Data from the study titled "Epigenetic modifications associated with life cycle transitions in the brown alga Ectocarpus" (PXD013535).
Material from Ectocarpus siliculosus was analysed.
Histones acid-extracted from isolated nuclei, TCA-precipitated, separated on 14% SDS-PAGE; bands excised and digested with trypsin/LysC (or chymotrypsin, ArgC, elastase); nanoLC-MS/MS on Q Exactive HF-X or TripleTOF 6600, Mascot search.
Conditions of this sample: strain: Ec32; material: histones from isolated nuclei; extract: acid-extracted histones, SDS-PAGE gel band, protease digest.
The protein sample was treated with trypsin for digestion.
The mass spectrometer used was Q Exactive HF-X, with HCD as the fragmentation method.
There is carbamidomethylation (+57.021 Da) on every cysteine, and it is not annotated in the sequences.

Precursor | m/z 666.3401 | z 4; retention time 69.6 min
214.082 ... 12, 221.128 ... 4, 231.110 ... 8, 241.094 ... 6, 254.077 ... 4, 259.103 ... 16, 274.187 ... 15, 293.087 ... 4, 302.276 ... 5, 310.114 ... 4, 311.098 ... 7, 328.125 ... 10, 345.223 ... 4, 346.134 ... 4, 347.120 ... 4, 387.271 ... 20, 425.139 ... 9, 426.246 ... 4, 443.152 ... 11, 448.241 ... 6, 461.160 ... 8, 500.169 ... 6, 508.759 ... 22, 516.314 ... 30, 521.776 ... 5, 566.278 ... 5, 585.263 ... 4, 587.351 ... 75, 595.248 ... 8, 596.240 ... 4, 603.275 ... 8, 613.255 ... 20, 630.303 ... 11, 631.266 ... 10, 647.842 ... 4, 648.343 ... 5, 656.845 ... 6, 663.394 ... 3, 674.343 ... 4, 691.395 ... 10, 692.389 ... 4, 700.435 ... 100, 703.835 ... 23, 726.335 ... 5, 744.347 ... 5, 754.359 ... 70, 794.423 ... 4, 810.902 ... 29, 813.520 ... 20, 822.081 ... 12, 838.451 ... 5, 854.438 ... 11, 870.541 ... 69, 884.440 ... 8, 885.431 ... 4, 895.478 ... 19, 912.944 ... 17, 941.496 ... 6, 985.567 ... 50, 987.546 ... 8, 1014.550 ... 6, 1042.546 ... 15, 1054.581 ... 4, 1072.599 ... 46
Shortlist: {"TPARPPAFGFITFQDARDAEEAVR": "99%"}
Mods: none; Monoisotopic mass: 2661.3299 Da; Precursor mass error: +0.5 ppm; Matched intensity: 32%; Protein: RRM domain-containing protein (Esi_0000_0324, D8LB97); Species: Ectocarpus siliculosus; Residues whose order the peaks leave open: A3-R4, P5-A7, A16-D18, A19-E21, V23-R24
Peak identities:
- 274.187: y2
- 345.223: y3
- 674.343: y6
- 508.759: y9 2+
- 566.278: y10 2+
- 630.303: y11 2+
- 703.835: y12 2+
- 754.359: y13 2+
- 810.902: y14 2+
- 884.440: y15 2+
- 912.944: y16 2+
- 822.081: y22 3+
- 854.438: y23 3+
- 426.246: b4
- 691.395: b7
- 838.451: b8
- 895.478: b9
- 448.241: b9 2+
- 1042.546: b10
- 521.776: b10 2+
- 663.394: a7
- 1014.550: a10
Further peaks fit a co-eluting peptide: GGGSSDGLLAEIVR/2 at m/z 665.85, with b4 259.103, b5 346.134, y3 387.271, b6 461.160, y4 516.314, y5 587.351, b8 631.266, y6 700.435, b9 744.347, y7 813.520, y8 870.541, y9 985.567, y10 1072.599